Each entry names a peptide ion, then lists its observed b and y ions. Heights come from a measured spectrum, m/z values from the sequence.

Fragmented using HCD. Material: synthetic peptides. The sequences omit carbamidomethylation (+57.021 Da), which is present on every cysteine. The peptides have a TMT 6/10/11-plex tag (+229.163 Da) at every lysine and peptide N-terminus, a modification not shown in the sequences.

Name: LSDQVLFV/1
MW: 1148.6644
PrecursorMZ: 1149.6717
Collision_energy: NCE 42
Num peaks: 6
343.254 24 b1+
430.286 11 b2+
545.313 100 b3+
673.372 41 b4+
772.440 7 b5+
885.524 1 b6+

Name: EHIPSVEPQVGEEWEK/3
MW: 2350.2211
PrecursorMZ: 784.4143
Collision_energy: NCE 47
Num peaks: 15
248.639 3 b2++
305.182 4 b3++
353.708 3 b4++
359.213 48 b1+
376.276 22 y1+
397.224 4 b5++
496.272 100 b2+
505.318 13 y2+
511.279 1 b7++
609.356 39 b3+
691.398 6 y3+
793.441 3 b5+
820.440 2 y4+
1006.504 3 y6+
1021.552 1 b7+

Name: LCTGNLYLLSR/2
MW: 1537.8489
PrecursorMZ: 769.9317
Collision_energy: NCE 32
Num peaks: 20
175.119 61 y1+
262.151 15 y2+
343.254 85 b1+
375.235 12 y3+
488.319 11 y4+
503.285 27 b2+
604.333 16 b3+
651.382 13 y5+
661.354 9 b4+
764.466 9 y6+
775.397 51 b5+
878.509 4 y7+
888.481 81 b6+
935.531 27 y8+
1036.579 36 y9+
1051.544 73 b7+
1164.628 58 b8+
1196.609 100 y10+
1277.713 24 b9+
1364.745 22 b10+

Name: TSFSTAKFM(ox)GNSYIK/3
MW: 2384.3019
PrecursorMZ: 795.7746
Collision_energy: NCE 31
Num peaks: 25
331.218 47 b1+
376.276 100 y1+
418.250 25 b2+
489.360 35 y2+
565.318 18 b3+
591.350 71 b7++
652.423 37 y3+
664.884 49 b8++
738.402 31 b9++
739.455 37 y4+
753.398 27 b5+
766.913 14 b10++
781.444 71 y9++
816.963 12 y10++
823.934 22 b11++
824.435 31 b6+
853.498 22 y5+
910.520 45 y6+
911.003 18 y12++
948.982 27 b13++
984.537 20 y13++
1005.524 39 b14++
1028.053 33 y14++
1057.555 16 y7+
1204.623 12 y8+

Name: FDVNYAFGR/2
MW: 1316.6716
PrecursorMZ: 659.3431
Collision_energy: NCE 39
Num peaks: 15
175.119 74 y1+
232.140 18 y2+
377.239 27 b1+
379.209 20 y3+
450.246 17 y4+
492.266 100 b2+
591.334 26 b3+
613.309 13 y5+
705.377 93 b4+
727.352 13 y6+
826.421 71 y7+
868.440 39 b5+
939.477 33 b6+
941.448 22 y8+
1086.546 6 b7+

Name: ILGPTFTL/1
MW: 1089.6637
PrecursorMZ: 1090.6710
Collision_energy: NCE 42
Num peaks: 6
233.150 5 y2+
343.254 100 b1+
456.338 30 b2+
513.360 18 b3+
610.413 1 b4+
711.460 3 b5+

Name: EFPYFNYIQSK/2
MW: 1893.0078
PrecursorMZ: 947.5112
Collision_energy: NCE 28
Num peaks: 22
359.213 59 b1+
376.276 17 y1+
463.308 31 y2+
506.281 100 b2+
591.366 35 y3+
603.334 6 b3+
694.874 8 y9++
704.450 17 y4+
766.397 13 b4+
768.408 26 y10++
867.514 12 y5+
913.466 13 b5+
981.557 18 y6+
1027.509 10 b6+
1128.625 10 y7+
1190.572 8 b7+
1291.688 3 y8+
1303.656 9 b8+
1388.741 34 y9+
1431.715 5 b9+
1518.747 1 b10+
1535.810 9 y10+